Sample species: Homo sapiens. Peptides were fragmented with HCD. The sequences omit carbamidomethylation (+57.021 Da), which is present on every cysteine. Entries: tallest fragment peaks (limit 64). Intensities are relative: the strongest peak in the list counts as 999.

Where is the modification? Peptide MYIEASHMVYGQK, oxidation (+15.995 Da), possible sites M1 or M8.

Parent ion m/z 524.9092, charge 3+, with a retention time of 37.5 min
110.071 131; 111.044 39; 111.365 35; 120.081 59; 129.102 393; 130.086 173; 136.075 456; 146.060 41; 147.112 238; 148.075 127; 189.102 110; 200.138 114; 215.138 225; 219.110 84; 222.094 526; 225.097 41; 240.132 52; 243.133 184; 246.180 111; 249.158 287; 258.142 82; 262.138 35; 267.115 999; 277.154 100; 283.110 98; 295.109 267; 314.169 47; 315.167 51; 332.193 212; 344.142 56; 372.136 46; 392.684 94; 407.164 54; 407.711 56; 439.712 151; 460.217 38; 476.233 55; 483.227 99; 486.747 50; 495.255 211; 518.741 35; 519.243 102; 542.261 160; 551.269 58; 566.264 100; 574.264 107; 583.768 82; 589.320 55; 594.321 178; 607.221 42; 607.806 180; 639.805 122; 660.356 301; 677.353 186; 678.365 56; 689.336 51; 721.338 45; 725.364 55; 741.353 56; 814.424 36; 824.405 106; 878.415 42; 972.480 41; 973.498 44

The modified residue is M8: MYIEASHM[Oxidation]VYGQK. Fits M8, not M1: b2 at 295.109, y7(2+) at 439.712 and y11(2+) at 639.805.

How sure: high
Matched peaks: y1 +K at 147.112; y3 +GQ at 332.193; y4 +Y at 495.255; y5 +V at 594.321; y6 +M[Oxidation] at 741.353; y7 +H at 878.415; y7(2+) at 439.712; y8(2+) +S at 483.227; y9(2+) +A at 518.741; y11(2+) +IE at 639.805; y12(2+) +Y at 721.338; b2 +MY at 295.109; y1-H2O at 129.102; y1-NH3 at 130.086; y2-NH3 at 258.142; y3-NH3 at 315.167; y7-CH4SO(2+) at 407.711; y9-CH4SO at 972.480; y9-CH4SO(2+) at 486.747; y10-H2O(2+) at 574.264; y11-CH4SO(2+) at 607.806; y12-CH4SO(2+) at 689.336; a2 at 267.115; int. IE-CO at 215.138; int. SH at 225.097; int. IE at 243.133; int. YI-CO at 249.158; int. YI at 277.154; int. IEA at 314.169; imm H at 110.071; imm Y at 136.075